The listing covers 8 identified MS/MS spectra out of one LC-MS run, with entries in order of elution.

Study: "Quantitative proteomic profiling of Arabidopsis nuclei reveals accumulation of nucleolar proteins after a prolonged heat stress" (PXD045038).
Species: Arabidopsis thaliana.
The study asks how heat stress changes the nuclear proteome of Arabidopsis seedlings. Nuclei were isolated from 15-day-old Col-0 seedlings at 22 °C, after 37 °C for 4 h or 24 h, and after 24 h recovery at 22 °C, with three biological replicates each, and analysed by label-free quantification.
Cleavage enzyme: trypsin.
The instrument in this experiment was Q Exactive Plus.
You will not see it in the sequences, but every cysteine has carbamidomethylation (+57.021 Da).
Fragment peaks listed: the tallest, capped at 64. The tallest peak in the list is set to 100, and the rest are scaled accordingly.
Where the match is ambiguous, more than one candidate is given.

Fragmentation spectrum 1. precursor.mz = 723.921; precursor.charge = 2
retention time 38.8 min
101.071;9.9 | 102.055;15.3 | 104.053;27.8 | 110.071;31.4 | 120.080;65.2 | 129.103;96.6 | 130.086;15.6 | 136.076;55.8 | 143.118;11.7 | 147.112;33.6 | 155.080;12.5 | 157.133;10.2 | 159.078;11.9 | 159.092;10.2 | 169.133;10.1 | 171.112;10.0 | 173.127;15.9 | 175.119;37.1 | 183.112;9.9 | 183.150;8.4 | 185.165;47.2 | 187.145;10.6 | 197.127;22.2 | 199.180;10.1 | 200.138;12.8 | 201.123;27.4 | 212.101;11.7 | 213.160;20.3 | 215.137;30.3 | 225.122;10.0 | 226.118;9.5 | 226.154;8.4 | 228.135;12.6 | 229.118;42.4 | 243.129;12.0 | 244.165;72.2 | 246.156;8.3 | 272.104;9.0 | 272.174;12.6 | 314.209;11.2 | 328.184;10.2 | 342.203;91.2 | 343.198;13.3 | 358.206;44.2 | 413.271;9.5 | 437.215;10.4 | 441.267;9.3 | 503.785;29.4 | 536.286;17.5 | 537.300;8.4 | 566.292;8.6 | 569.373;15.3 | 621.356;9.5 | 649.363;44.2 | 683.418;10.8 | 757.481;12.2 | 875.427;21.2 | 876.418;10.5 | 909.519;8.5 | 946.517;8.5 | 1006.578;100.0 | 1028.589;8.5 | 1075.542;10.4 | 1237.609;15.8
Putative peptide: IDIVPGPGQVIPNK, probability 0.85
Peak labels:
y1+	147.11
y3+	358.21
y9+	909.52
y10+	1006.58
y10++	503.79
b2+	229.12
b3+	342.20
b4+	441.27
y1-H2O+	129.10
y1-NH3+	130.09
a2+	201.12
a3+	314.21
int. GPG	212.10
int. DIV	328.18
int. PGPGQ	437.22
int. PGPGQV	536.29
imm. Q	101.07

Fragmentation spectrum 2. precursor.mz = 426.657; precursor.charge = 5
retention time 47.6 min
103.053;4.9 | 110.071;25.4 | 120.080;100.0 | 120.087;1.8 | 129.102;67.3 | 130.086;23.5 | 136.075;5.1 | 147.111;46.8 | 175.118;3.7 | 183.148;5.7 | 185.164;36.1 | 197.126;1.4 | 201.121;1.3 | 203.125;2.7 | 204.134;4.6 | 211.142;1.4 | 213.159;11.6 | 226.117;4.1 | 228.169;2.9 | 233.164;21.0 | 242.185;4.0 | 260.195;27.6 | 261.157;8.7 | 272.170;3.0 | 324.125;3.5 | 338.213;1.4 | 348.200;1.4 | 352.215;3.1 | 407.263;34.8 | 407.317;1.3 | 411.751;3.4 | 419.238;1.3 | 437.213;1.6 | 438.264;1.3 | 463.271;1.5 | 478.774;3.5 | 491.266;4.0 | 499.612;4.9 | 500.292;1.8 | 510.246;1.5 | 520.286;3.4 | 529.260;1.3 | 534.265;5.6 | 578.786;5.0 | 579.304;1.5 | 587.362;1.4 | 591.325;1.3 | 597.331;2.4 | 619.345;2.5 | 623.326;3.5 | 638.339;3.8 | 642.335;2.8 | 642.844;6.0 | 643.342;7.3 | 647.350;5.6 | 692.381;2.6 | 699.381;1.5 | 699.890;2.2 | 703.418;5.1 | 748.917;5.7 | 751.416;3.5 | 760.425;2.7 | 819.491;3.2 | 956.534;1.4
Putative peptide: IVKPQHFLPIHGELLFLK, probability 0.90
Peak labels:
y1+	147.11
y2+	260.20
y3+	407.26
y3++	204.13
y7+	819.49
y8+	956.53
y8++	478.77
b2+	213.16
b6+	703.42
b6++	352.22
b10++	587.36
b13++	748.92
b13+++	499.61
y1-H2O+	129.10
y1-NH3+	130.09
y2-H2O+	242.19
b4-NH3++	211.14
a2+	185.16
int. PQ	226.12
int. VK	228.17
int. FL-CO	233.16
int. FL	261.16
int. HGE	324.13
int. PIH	348.20
int. IHGE	437.21
int. KPQH	491.27
int. PQHF	510.25
int. PIHGE	534.27
int. PQHFL	623.33
int. PIHGEL	647.35
imm. H	110.07
imm. F	120.08

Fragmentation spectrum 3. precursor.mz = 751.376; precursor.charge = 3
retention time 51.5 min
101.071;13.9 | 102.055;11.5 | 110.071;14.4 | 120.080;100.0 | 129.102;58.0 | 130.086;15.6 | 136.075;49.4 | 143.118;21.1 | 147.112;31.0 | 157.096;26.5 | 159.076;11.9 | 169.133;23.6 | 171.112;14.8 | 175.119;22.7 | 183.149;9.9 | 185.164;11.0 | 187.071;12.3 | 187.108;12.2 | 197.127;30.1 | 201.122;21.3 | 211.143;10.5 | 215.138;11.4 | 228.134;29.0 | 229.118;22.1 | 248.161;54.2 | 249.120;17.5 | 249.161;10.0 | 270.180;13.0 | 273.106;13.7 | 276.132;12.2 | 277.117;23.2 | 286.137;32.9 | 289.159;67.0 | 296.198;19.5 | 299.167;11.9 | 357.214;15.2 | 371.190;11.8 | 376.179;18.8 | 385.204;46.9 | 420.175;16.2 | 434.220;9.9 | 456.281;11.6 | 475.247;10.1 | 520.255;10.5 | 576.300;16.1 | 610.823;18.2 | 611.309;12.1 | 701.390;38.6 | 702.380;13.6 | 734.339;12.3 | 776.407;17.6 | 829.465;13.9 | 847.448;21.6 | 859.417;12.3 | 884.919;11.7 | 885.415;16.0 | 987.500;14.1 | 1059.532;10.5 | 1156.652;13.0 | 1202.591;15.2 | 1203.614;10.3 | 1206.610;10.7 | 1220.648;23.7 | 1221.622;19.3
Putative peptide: VGLDVFEEEPFMKPGLADMK, probability 0.90
Peak labels:
y1+	147.11
y5++	289.16
y15++	884.92
b2+	157.10
b3+	270.18
b4+	385.20
y1-NH3+	130.09
a2+	129.10
a4+	357.21
int. GLD	286.14
imm. E	102.06
imm. F	120.08
y15++ isotope	885.42

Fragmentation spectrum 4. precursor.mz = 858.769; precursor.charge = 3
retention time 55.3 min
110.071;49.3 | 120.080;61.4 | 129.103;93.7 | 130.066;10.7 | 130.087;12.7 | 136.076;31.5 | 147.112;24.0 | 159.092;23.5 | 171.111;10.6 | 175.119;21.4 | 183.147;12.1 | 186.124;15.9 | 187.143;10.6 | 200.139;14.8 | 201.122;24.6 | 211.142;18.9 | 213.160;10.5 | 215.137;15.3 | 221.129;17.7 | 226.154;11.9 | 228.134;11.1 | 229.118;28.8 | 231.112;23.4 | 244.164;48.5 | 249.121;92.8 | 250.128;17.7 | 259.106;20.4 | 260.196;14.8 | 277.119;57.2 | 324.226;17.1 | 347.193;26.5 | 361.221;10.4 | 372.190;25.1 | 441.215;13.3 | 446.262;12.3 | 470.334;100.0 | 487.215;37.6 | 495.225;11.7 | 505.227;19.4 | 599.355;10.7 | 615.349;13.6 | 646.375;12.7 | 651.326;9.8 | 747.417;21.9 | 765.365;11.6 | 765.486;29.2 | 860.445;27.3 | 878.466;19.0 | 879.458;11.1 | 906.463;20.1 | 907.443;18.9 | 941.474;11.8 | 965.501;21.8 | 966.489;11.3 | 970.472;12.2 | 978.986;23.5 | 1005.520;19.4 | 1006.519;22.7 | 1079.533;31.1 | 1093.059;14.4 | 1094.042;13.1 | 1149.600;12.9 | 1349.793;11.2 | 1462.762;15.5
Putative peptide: EFLDISGNHVGVNINSMTSLVAEK, probability 0.99
Peak labels:
y1+	147.11
y3+	347.19
y4+	446.26
y6+	646.38
y7+	747.42
y8+	878.47
y9+	965.50
y10+	1079.53
y14+	1462.76
y19++	978.99
y21++	1093.06
y22++	1149.60
b2+	277.12
b4+	505.23
y1-H2O+	129.10
y1-NH3+	130.09
y2-NH3++	130.07
y8-H2O+	860.45
y19-NH3++	970.47
b2-H2O+	259.11
b3-H2O+	372.19
b4-H2O+	487.22
a2+	249.12
int. VA	171.11
int. NI-CO	200.14
int. IS	201.12
int. LV	213.16
int. NI	228.13
int. LD	229.12
imm. H	110.07
imm. F	120.08

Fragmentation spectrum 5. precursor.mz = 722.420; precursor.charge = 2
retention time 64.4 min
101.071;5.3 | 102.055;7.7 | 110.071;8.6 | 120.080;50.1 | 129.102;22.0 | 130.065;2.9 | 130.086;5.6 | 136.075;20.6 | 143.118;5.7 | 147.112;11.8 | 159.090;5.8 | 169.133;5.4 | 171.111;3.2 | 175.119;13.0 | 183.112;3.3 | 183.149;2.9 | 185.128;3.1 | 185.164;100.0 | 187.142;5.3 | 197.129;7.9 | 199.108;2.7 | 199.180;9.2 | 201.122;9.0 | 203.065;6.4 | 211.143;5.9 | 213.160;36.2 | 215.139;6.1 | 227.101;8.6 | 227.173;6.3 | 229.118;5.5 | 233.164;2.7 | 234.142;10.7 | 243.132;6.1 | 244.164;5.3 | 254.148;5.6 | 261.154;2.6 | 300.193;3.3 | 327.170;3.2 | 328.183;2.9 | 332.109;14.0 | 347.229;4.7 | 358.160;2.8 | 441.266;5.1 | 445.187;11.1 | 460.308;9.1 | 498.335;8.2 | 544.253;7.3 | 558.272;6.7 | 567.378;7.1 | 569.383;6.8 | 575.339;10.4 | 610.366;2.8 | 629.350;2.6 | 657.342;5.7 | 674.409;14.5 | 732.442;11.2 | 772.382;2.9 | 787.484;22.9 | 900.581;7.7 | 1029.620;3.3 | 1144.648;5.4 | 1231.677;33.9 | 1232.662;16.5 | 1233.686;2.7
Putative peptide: LVSDEIIVDLLSK, probability 0.99
Peak labels:
y1+	147.11
y2+	234.14
y3+	347.23
y4+	460.31
y5+	575.34
y6+	674.41
y7+	787.48
y8+	900.58
y9+	1029.62
y10+	1144.65
y11+	1231.68
b2+	213.16
b3+	300.19
b5+	544.25
b6+	657.34
y1-H2O+	129.10
y1-NH3+	130.09
a2+	185.16
a6+	629.35
int. LS-H2O	183.11
int. II-CO	199.18
int. LS	201.12
int. SD	203.07
int. EI-CO	215.14
int. II	227.17
int. DL	229.12
int. EI	243.13
int. SDE	332.11
int. DEI	358.16
imm. E	102.06

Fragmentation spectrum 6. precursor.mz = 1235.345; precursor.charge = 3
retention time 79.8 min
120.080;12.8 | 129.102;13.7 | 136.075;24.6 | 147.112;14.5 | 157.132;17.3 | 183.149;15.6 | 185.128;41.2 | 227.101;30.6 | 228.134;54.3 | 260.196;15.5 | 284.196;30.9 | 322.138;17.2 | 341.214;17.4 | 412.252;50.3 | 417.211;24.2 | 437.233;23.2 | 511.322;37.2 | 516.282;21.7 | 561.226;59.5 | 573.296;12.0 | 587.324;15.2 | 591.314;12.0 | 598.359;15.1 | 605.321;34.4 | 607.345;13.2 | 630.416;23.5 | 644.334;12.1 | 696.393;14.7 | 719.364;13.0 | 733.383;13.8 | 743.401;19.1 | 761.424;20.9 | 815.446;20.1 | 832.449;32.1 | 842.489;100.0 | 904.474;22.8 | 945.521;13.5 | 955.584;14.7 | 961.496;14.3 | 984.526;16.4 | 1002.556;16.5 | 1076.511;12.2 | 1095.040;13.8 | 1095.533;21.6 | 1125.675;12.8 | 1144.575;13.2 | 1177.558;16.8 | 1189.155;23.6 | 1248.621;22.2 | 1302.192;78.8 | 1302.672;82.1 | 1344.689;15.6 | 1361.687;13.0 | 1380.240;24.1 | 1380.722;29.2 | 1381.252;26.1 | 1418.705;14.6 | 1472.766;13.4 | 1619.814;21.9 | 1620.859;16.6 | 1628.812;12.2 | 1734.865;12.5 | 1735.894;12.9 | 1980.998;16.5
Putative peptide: ALVQVSYAIGVPEPLSVFVDTYETGLIPDKEILK, probability 0.99
Peak labels:
y1+	147.11
y2+	260.20
y5+	630.42
y7+	842.49
y8+	955.58
y10+	1125.68
y21++	1189.16
y23++	1302.19
y25++	1380.24
b2+	185.13
b3+	284.20
b4+	412.25
b5+	511.32
b6+	598.36
b7+	761.42
b8+	832.45
b10+	1002.56
y1-H2O+	129.10
b7-H2O+	743.40
a2+	157.13
int. PE	227.10
int. VQ	228.13
int. SYA	322.14
int. PDKEIL	696.39
imm. F	120.08
imm. Y	136.08

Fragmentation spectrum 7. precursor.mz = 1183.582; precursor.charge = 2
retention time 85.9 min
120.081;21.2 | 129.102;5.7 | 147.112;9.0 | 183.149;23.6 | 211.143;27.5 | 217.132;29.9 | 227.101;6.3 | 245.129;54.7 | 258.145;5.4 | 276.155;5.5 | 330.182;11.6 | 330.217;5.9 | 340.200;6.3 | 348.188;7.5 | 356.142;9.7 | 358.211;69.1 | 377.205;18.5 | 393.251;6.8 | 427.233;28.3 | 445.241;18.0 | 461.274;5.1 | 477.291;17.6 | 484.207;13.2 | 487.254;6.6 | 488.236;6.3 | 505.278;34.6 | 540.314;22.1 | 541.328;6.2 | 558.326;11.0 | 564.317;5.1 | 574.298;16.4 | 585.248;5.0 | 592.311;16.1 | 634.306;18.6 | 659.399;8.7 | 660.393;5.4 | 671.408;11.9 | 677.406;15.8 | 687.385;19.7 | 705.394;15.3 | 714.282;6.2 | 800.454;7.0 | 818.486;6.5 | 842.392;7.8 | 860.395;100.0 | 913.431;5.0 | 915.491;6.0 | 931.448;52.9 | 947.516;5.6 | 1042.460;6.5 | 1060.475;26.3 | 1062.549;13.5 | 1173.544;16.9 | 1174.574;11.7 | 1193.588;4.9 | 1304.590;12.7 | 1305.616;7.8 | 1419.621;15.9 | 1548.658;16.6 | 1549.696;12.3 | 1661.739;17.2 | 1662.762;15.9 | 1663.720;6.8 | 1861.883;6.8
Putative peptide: FPIFSILEDMLEAPEEQTEK, probability 0.99
Peak labels:
y1+	147.11
y2+	276.16
y3+	377.21
y5+	634.31
y7+	860.40
y8+	931.45
y9+	1060.48
y10+	1173.54
y11+	1304.59
y12+	1419.62
y13+	1548.66
y14+	1661.74
b2+	245.13
b3+	358.21
b4+	505.28
b5+	592.31
b6+	705.39
b7+	818.49
b8+	947.52
b9+	1062.55
b10+	1193.59
b16+	1861.88
y1-H2O+	129.10
y2-H2O+	258.15
y4-H2O+	487.25
y4-NH3+	488.24
y7-H2O+	842.39
y8-H2O+	913.43
y9-H2O+	1042.46
b3-H2O+	340.20
b5-H2O+	574.30
b6-H2O+	687.39
b7-H2O+	800.45
a2+	217.13
a3+	330.22
a5+	564.32
precursor-H2O++	1174.57
int. PI-CO	183.15
int. PI	211.14
int. PE	227.10
int. IFS-H2O	330.18
int. IFS	348.19
int. PEE	356.14
int. PIFS	445.24
int. IFSI	461.27
int. PIFSI	558.33
int. PEEQT	585.25
int. PIFSIL	671.41
imm. F	120.08

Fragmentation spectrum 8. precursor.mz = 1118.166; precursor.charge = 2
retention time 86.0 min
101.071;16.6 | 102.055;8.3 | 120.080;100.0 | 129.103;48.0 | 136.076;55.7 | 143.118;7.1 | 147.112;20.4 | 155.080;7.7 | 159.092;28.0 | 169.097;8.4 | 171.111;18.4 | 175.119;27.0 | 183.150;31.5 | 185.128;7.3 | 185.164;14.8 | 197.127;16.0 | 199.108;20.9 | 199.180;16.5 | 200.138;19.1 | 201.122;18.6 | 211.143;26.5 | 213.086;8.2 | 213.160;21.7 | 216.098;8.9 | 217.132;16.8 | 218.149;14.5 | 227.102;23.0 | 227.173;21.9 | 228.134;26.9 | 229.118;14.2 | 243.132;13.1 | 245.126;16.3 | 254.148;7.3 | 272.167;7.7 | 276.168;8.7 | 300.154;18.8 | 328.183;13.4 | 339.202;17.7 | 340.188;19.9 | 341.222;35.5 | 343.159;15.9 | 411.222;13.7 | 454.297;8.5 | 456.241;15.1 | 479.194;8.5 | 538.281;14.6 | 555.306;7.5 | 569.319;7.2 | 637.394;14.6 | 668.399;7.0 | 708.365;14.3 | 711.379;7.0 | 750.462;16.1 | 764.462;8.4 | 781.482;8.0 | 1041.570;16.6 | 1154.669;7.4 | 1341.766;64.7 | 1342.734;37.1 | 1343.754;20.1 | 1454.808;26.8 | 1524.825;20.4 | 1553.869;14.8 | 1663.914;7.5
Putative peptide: LLNIDLVLPIALELLLDCGK, probability 0.90
Peak labels:
y1+	147.11
y4+	479.19
y12+	1341.77
y13+	1454.81
y14+	1553.87
b2+	227.17
b3+	341.22
b4+	454.30
b5+	569.32
b7+	781.48
y1-H2O+	129.10
b7-NH3+	764.46
a2+	199.18
imm. E	102.06